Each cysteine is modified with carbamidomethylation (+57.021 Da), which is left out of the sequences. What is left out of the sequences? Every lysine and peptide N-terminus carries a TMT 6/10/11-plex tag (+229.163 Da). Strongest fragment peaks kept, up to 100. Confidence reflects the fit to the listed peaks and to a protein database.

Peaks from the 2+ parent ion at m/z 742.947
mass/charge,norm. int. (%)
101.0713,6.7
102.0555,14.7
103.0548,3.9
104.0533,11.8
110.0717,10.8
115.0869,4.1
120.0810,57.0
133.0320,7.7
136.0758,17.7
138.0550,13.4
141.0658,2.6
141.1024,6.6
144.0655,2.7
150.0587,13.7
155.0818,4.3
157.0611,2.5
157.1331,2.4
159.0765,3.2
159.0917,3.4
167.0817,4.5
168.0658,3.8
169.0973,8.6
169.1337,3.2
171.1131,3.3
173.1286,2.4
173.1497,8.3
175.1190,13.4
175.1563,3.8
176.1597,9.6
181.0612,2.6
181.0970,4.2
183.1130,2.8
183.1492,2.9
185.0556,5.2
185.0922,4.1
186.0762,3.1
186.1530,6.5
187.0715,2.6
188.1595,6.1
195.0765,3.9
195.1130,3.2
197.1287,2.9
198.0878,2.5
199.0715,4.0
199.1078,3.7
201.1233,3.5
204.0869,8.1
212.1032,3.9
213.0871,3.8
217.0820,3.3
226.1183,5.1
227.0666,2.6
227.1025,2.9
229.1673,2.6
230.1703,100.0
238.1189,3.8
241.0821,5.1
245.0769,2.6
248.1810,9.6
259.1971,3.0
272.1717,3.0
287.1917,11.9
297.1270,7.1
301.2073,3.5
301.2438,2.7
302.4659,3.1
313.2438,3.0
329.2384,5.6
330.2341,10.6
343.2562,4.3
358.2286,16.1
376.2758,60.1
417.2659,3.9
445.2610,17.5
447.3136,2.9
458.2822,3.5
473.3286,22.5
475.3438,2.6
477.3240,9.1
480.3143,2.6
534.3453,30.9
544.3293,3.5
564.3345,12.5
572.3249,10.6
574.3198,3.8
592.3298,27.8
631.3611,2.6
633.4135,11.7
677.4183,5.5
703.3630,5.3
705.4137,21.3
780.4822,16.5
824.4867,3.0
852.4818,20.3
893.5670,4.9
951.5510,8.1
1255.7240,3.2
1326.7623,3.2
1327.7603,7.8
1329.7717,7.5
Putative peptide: QSLFRFTK (confidence 80%); else QSFLRFTK (confidence 10%)
These differ by one swap of neighbours.
Fragment assignments (first sequence):
m/z 376.2758: y1
m/z 477.3240: y2
m/z 358.2286: b1
m/z 445.2610: b2
m/z 705.4137: b4
m/z 330.2341: a1
m/z 417.2659: a2
m/z 677.4183: a4
m/z 564.3345: internal LFRF
m/z 101.0713: imm. Q
m/z 120.0810: imm. F
m/z 230.1703: intact tag

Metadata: The specimen is from Homo sapiens. The sample: strain: MCF-7; material: cells; mixed conditions: estrogen; estrogen plus rapamycin. Instrument used: Q Exactive.